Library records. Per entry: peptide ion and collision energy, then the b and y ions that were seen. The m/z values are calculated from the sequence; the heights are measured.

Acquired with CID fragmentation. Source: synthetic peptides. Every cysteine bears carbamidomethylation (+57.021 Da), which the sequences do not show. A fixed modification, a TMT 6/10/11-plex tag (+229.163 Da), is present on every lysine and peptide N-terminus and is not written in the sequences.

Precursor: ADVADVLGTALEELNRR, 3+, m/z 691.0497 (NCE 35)
279.6772 13 y4++
301.2073 6 b1+
331.2201 2 y2+
344.1985 22 y5++
408.7198 2 y6++
416.2343 39 b2+
445.2630 2 y3+
465.2618 3 y7++
500.7803 6 y8++
515.3027 12 b3+
551.3042 5 y9++
558.3470 7 y4+
579.8149 11 y10++
586.3398 10 b4+
636.3569 5 y11++
685.8912 15 y12++
701.3668 100 b5+
743.4046 7 y13++
778.9232 8 y14++
800.4351 69 b6+
816.4323 4 y6+
828.4574 42 y15++
885.9709 26 y16++
913.5192 25 b7+
929.5163 3 y7+
949.0151 53 b16++
970.5406 8 b8+
1000.5534 2 y8+
1071.5884 3 b9+
1142.6255 13 b10+
1158.6226 3 y10+
1255.7096 3 b11+
1384.7521 6 b12+
1513.7947 4 b13+

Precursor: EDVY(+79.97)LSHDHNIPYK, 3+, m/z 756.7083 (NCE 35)
359.2128 2 b1+
376.2757 11 y1+
474.2397 10 b2+
500.7925 4 y6++
539.3391 5 y2+
558.3060 1 y7++
573.3082 3 b3+
577.2601 2 b7++
626.8354 3 y8++
634.7735 8 b8++
636.3918 100 y3+
670.3514 1 y9++
703.3030 11 b9++
726.8935 1 y10++
749.4759 6 y4+
760.3245 15 b10++
816.8665 71 b11++
848.4083 2 y11++
863.5188 11 y5+
865.3929 2 b12++
897.9425 8 y12++
929.4219 6 b5+
946.9245 2 b13++
955.4560 3 y13++
1000.5778 6 y6+
1016.4539 2 b6+
1115.6046 2 y7+
1153.5128 2 b7+
1268.5398 9 b8+

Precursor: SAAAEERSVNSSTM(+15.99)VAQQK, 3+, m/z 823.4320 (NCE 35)
659.3562 2 b5+
703.4300 1 y4+
760.3811 1 b13++
788.3987 4 b6+
802.4984 100 y5+
905.4700 2 y14++

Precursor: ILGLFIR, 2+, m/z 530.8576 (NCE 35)
175.1190 27 y1+
288.2030 3 y2+
343.2543 37 b1+
435.2714 4 y3+
456.3383 23 b2+
513.3598 15 b3+
548.3555 4 y4+
605.3770 32 y5+
626.4438 52 b4+
718.4610 69 y6+
773.5123 100 b5+
886.5963 48 b6+

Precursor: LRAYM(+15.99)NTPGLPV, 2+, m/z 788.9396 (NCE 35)
482.2973 6 y5+
548.2946 4 b7++
570.3925 3 b3+
625.3317 19 b9++
681.8737 100 b10++
730.4001 5 b11++
733.4558 3 b4+
1078.5238 1 y10+
1095.5818 12 b7+
1362.7401 21 b10+

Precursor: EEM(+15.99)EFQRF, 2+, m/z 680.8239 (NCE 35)
488.2554 33 b2+
597.3143 67 y4+
598.2844 100 b7++
764.3334 67 b4+

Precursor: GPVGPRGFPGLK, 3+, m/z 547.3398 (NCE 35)
287.1917 10 b1+
322.2206 32 y4++
376.2757 31 y1+
384.2444 1 b2+
395.7549 6 y5++
397.2477 31 b6++
425.7585 7 b7++
483.3128 24 b3+
489.3598 15 y2+
499.2927 17 b8++
502.3161 1 y7++
540.3343 19 b4+
576.3298 13 b10++
579.3533 11 y9++
628.8875 2 y10++
632.8718 16 b11++
637.3871 3 b5+
643.4340 100 y4+
677.4139 55 y11++
790.5024 6 y5+
847.5239 25 y6+
850.5096 1 b7+
997.5781 2 b8+
1264.7363 1 b11+

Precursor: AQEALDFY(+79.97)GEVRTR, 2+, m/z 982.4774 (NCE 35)
301.2073 4 b1+
429.2659 8 b2+
432.2677 1 y3+
531.3362 7 y4+
558.3085 20 b3+
629.3456 15 b4+
717.4002 4 y6+
742.4297 14 b5+
844.8978 1 b12++
857.4566 100 b6+
895.4216 5 b13++
960.4299 5 y7+
1004.5250 6 b7+
1107.4983 55 y8+
1222.5253 8 y9+
1247.5547 4 b8+
1335.6093 6 y10+
1406.6464 8 y11+
1433.6188 6 b10+
1532.6871 1 b11+
1535.6890 2 y12+
1663.7476 1 y13+

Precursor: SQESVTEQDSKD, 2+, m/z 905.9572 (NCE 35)
317.2022 4 b1+
445.2608 20 b2+
491.3027 5 y2+
574.3034 25 b3+
578.3347 88 y3+
661.3354 21 b4+
693.3616 13 y4+
760.4039 23 b5+
821.4202 17 y5+
839.4384 53 b11++
861.4515 25 b6+
950.4628 10 y6+
990.4941 27 b7+
1051.5105 39 y7+
1118.5527 12 b8+
1150.5789 13 y8+
1233.5796 100 b9+
1237.6110 32 y9+
1320.6117 4 b10+
1366.6536 6 y10+
1494.7122 4 y11+

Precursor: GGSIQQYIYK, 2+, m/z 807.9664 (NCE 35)
287.1917 5 b1+
344.2131 8 b2+
376.2757 50 y1+
431.2452 30 b3+
539.3391 100 y2+
544.3292 29 b4+
652.4232 48 y3+
672.3878 41 b5+
800.4464 40 b6+
815.4865 29 y4+
943.5450 32 y5+
963.5097 54 b7+
1071.6036 33 y6+
1076.5938 65 b8+
1184.6876 13 y7+
1239.6571 31 b9+
1271.7197 5 y8+
1328.7412 7 y9+